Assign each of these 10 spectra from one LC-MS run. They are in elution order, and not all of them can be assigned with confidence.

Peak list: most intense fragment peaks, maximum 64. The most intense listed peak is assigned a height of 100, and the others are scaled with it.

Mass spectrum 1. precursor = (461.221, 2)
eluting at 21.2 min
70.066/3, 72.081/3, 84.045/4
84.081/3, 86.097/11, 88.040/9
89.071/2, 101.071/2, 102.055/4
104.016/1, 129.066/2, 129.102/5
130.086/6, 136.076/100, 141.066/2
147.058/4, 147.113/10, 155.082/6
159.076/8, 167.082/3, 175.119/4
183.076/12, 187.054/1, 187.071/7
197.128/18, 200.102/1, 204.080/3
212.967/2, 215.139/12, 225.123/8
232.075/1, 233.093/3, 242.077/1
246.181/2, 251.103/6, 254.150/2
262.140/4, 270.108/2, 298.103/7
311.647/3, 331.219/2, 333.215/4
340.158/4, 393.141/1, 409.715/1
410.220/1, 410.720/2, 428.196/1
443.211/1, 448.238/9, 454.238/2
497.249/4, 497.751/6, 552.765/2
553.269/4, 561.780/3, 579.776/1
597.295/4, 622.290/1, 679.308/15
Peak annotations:
y1 +K	147.11
y2 +V	246.18
y3 +S	333.22
y4 +D	448.24
y5 +C[+71.0371]	622.29
y5^2	311.65
y6 +G	679.31
y6^2	340.16
y1-H2O	129.10
y1-NH3	130.09
b2-H2O	225.12
a1	102.06
a2	215.14
immonium V	72.08
immonium E-H2O	84.05
immonium K-NH3	84.08
immonium L/I	86.10
immonium D	88.04
Call: ELGC[+71.0371]DSVK
How sure: almost certain
Close rivals: none close

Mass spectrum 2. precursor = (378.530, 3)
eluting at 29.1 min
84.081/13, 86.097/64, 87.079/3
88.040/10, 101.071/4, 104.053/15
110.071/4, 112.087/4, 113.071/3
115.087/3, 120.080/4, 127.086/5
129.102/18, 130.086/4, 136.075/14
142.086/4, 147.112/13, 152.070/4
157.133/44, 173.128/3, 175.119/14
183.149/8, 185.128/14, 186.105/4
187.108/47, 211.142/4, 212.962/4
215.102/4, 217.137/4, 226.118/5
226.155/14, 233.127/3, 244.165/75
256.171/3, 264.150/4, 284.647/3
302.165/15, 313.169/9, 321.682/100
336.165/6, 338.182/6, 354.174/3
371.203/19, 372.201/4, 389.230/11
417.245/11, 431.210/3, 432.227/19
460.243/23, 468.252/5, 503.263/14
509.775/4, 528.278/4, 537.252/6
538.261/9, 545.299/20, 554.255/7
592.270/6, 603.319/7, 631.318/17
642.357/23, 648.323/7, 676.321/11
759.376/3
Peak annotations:
y1 +K	147.11
y2 +P	244.17
y4 +GM	432.23
y5 +A	503.26
y8^2 +RPY	460.24
y9^2 +V	509.78
b2 +DV	215.10
b3 +R	371.20
b3^2	186.11
b4 +P	468.25
b5 +Y	631.32
b7 +AG	759.38
y1-H2O	129.10
y1-NH3	130.09
y2-H2O	226.16
b3-NH3	354.17
b4-NH3^2	226.12
a1	88.04
a2	187.11
a5	603.32
immonium K-NH3	84.08
immonium M	104.05
immonium R-NH3	112.09
immonium Y	136.08
Call: DVRPYAGMPK
How sure: almost certain
Close rivals: none close

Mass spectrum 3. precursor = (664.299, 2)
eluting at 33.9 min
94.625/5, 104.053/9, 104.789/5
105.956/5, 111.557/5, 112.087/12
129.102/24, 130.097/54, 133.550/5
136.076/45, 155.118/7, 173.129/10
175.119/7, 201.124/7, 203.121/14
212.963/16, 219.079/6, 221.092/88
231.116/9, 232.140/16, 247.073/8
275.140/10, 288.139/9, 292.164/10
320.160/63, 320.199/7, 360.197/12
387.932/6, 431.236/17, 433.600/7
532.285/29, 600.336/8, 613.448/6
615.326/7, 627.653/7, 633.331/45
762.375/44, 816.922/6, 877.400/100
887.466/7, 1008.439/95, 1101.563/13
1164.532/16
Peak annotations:
y1 +R	175.12
y2 +G	232.14
y3 +Q	360.20
y4 +A	431.24
y5 +T	532.29
y6 +T	633.33
y7 +E	762.38
y8 +D	877.40
y9 +M	1008.44
y11 +GV	1164.53
b2 +YG	221.09
b3 +V	320.16
y6-H2O	615.33
a3	292.16
VM-CO internal	203.12
MD-CO internal	219.08
VM internal	231.12
MD internal	247.07
GVM internal	288.14
immonium M	104.05
immonium R-NH3	112.09
immonium Y	136.08
Call: YGVMDETTAQGR
How sure: almost certain
Close rivals: none close

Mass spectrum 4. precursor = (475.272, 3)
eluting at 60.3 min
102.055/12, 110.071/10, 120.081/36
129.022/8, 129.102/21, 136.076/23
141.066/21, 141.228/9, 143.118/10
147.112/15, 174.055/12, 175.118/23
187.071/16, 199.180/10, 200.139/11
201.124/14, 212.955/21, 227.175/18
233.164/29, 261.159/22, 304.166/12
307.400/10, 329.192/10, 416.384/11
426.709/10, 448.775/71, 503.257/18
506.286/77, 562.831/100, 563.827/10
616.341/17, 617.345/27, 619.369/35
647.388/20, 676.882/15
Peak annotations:
y1 +R	175.12
y3 +PG	329.19
y8^2	448.78
y9^2 +D	506.29
y10^2 +L	562.83
y11^2 +I	619.37
y12^2 +D	676.88
b2 +AD	187.07
b12-H2O^2	616.34
IL-CO internal	199.18
IL internal	227.18
Call: ADILDNALLRPGR
How sure: almost certain
Close rivals: none close

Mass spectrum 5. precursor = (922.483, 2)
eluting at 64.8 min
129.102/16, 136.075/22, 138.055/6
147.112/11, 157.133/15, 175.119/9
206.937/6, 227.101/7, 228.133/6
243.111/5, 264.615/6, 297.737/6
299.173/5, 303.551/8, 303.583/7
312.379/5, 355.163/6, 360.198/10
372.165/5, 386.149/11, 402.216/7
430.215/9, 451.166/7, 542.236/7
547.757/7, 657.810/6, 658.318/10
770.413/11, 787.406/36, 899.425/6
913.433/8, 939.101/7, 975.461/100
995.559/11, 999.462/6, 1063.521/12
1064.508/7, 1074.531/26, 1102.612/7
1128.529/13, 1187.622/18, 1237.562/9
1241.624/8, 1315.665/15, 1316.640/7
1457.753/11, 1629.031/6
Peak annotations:
y1 +R	175.12
y3 +GQ	360.20
y9	975.46
y10 +V	1074.53
y11 +L	1187.62
y12 +Q	1315.67
b5	430.22
b8 +VQL	770.41
a2	129.10
a5	402.22
AVQ internal	299.17
Call: VGMAAVQLVPGQAFDGQR
How sure: highly likely
Close rivals: none close

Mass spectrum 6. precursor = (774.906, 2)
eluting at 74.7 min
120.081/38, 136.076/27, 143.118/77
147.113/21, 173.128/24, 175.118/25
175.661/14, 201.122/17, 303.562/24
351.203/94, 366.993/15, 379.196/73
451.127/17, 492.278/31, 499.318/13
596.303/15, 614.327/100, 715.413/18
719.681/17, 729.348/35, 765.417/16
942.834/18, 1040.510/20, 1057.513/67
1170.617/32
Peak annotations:
y1 +R	175.12
y5	614.33
y6 +D	729.35
y9 +SQL	1057.51
y10 +I	1170.62
b4	379.20
b5 +I	492.28
y5-H2O	596.30
y9-NH3	1040.51
a4	351.20
IS-CO internal	173.13
IS internal	201.12
Call: [-17.0265]-QPGIISQLDPVNER
How sure: highly likely
Close rivals: none close

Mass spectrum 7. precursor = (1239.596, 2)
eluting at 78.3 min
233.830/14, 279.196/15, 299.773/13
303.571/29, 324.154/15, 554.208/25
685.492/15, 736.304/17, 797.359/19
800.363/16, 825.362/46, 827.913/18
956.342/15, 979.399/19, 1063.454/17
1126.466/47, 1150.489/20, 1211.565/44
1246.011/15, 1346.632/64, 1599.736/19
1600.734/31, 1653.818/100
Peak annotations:
y8	1063.45
y9 +S	1150.49
y11 +PV	1346.63
y14 +PPI	1653.82
b8	825.36
PPE internal	324.15
PPEDD internal	554.21
Call: APPEDDSLPPIPVSPYEDEPWK
How sure: about even
Close rivals: none close

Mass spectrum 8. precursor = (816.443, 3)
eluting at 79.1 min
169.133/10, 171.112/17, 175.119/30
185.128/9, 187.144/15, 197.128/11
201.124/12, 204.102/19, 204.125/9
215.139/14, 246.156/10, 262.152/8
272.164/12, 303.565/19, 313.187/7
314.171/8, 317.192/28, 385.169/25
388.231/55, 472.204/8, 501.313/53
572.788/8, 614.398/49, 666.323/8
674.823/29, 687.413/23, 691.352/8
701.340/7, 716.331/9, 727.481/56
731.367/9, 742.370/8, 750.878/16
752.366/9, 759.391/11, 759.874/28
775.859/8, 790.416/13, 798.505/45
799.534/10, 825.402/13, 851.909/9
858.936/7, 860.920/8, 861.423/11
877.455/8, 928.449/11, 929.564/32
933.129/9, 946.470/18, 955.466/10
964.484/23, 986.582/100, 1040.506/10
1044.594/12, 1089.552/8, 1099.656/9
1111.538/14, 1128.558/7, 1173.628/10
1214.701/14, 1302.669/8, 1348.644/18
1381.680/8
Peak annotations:
y1 +R	175.12
y2 +A	246.16
y3 +A	317.19
y4 +A	388.23
y5 +L	501.31
y6 +L	614.40
y7 +L	727.48
y8 +A	798.51
y9 +M	929.56
y10 +G	986.58
y11 +L	1099.66
y12 +D	1214.70
b2 +VA	171.11
b7	691.35
b8 +V	790.42
b9 +S	877.46
b10 +S	964.48
b14	1348.64
b14^2	674.82
b15^2 +L	731.37
b16^2 +G	759.87
b17^2 +M	825.40
b18^2 +A	860.92
b10-H2O	946.47
b12-H2O^2	572.79
b14-NH3^2	666.32
b16-H2O^2	750.88
b18-H2O^2	851.91
AL internal	185.13
PTAD internal	385.17
b18^2+i	861.42
Call: VANTPHAVSSPTADLGMALLLAAAR
How sure: almost certain
Close rivals: none close

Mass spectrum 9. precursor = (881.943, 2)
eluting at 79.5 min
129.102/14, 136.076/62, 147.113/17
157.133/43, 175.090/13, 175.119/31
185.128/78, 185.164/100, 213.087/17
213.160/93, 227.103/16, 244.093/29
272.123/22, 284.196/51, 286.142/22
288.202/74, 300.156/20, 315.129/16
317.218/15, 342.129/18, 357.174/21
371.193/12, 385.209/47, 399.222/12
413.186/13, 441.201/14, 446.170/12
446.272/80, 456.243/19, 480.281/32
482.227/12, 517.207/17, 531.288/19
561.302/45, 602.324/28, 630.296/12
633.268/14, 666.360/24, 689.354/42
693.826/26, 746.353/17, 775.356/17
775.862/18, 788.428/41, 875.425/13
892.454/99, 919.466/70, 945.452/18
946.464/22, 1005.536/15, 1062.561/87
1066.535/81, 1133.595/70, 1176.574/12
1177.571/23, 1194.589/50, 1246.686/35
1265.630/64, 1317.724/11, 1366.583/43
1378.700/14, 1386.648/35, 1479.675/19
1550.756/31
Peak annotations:
y1 +K	147.11
y3 +GI	317.22
y4 +Y	480.28
y5 +W	666.36
y7 +PE	892.45
y8 +L	1005.54
y9 +G	1062.56
y10 +A	1133.60
y11 +L	1246.69
y12 +A	1317.72
b4	446.17
b5 +A	517.21
b6 +L	630.30
y1-H2O	129.10
y7-NH3	875.43
a2	175.09
DAL internal	300.16
QDA internal	315.13
DALA internal	371.19
PEWYG internal	633.27
PEWYGI internal	746.35
immonium Y	136.08
Call: AMQDALAGLPEWYGIK
How sure: almost certain
Close rivals: none close

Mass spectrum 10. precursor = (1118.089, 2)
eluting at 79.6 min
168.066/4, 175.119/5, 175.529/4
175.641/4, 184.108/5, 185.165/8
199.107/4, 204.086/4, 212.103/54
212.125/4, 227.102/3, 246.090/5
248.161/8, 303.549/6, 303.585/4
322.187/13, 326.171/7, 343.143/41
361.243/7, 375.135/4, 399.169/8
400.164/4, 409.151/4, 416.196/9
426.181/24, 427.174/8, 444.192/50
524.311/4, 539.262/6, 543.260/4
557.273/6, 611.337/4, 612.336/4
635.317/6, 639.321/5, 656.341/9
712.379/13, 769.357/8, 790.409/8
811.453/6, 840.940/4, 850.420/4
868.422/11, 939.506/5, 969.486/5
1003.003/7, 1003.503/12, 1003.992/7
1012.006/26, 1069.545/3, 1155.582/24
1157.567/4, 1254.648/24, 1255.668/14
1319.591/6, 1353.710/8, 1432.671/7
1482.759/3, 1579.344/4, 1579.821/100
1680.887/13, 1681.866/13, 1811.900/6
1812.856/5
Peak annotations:
y2 +TK	248.16
y3 +L	361.24
y4 +Y	524.31
y5 +S	611.34
y6 +T	712.38
y7 +V	811.45
y8 +Q	939.51
y10 +SE	1155.58
y11 +V	1254.65
y12 +V	1353.71
y13 +E	1482.76
y14 +P	1579.82
y14^2	790.41
y15 +T	1680.89
y15^2	840.94
y16 +M	1811.90
y18^2 +PN	1012.01
b6	656.34
y18-H2O^2	1003.00
y18-NH3^2	1003.50
b6-NH3	639.32
a2	185.17
PN-CO internal	184.11
TP internal	199.11
PN internal	212.10
PE internal	227.10
NM internal	246.09
PEV internal	326.17
PNM internal	343.14
PNMT internal	444.19
Call: LVPNMTPEVVSEQVTSYLTK
How sure: highly likely
Close rivals: none close

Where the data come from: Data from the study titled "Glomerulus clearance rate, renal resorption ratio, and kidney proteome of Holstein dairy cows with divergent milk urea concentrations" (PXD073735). The sample is from Bos taurus. Sample details: strain: German Holstein; material: kidney cortex and medulla; medium: total mixed ration, 15% crude protein. The enzyme used for digestion was trypsin. The instrument was Q Exactive HF.